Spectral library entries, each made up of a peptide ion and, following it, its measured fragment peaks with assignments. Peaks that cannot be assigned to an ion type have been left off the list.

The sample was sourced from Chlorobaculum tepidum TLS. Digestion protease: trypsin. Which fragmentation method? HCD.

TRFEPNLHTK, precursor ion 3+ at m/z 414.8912
- 193.113 | 39 y3^2,
- 212.103 | 141 int(PN),
- 223.156 | 36 int(LH-CO),
- 230.150 | 86 y2-H2O,
- 239.114 | 273 int(HT),
- 240.146 | 42 b2-H2O,
- 241.129 | 569 b2-NH3,
- 248.160 | 206 y2,
- 249.123 | 88 int(FE-CO),
- 251.150 | 299 int(LH),
- 258.156 | 512 b2,
- 267.637 | 66 b4^2,
- 277.118 | 44 int(FE),
- 304.178 | 33 int(RF),
- 325.187 | 46 int(PNL),
- 352.198 | 80 int(LHT),
- 365.193 | 77 int(NLH),
- 367.209 | 272 y3-H2O,
- 377.229 | 163 a3,
- 385.219 | 246 y3,
- 387.214 | 34 b3-H2O,
- 388.197 | 61 b3-NH3,
- 405.224 | 404 b3,
- 462.246 | 85 int(PNLH),
- 466.242 | 68 int(NLHT),
- 480.291 | 95 y4-H2O,
- 498.259 | 32 b8^2,
- 498.304 | 102 y4,
- 506.272 | 531 a4,
- 516.256 | 107 b4-H2O,
- 534.267 | 999 b4,
- 595.321 | 88 y5-NH3,
- 612.346 | 100 y5,
- 709.398 | 111 y6,
- 717.366 | 78 a6,
- 727.350 | 87 b6-H2O,
- 728.340 | 129 b6-NH3,
- 745.363 | 280 b6,
- 830.449 | 120 a7,
- 858.447 | 69 b7
Match probability: 0.99

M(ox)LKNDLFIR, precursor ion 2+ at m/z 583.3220
- 197.128 | 135 b2-CH4SO,
- 233.132 | 512 a2,
- 233.164 | 64 int(LF-CO),
- 242.186 | 77 int(LK),
- 243.134 | 97 b4-H2O^2,
- 261.127 | 93 b2,
- 261.158 | 69 int(LF),
- 288.203 | 92 y2,
- 435.271 | 140 y3,
- 444.751 | 83 y7-NH3^2,
- 453.264 | 225 y7^2,
- 548.356 | 414 y4,
- 551.325 | 262 prec-CH4SO^2,
- 663.383 | 302 y5,
- 777.426 | 999 y6,
- 888.494 | 78 y7-NH3,
- 905.521 | 754 y7,
- 1018.604 | 127 y8
Match probability: 0.99

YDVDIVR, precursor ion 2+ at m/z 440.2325
- 185.165 | 41 int(IV-CO),
- 187.108 | 72 int(DV-CO),
- 201.123 | 39 int(DI-CO),
- 213.160 | 63 int(IV),
- 215.103 | 57 int(DV),
- 229.119 | 48 int(DI),
- 251.102 | 430 a2,
- 257.161 | 206 y2-NH3,
- 274.187 | 146 y2,
- 279.098 | 349 b2,
- 328.186 | 79 int(VDI),
- 330.130 | 180 int(DVD),
- 370.245 | 50 y3-NH3,
- 387.272 | 704 y3,
- 485.275 | 85 y4-NH3,
- 502.298 | 675 y4,
- 601.367 | 926 y5,
- 698.386 | 42 y6-H2O,
- 716.394 | 999 y6
Match probability: 0.99

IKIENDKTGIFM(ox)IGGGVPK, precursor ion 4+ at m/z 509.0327
- 226.155 | 157 y2-H2O,
- 242.186 | 152 b2,
- 244.165 | 999 y2,
- 271.140 | 57 int(GGGV),
- 355.270 | 68 b3,
- 400.256 | 45 y4,
- 457.277 | 123 y5,
- 514.298 | 518 y6,
- 556.820 | 179 b10^2,
- 627.382 | 218 y7,
- 630.354 | 138 b11^2,
- 999.546 | 46 b9
Match probability: 0.99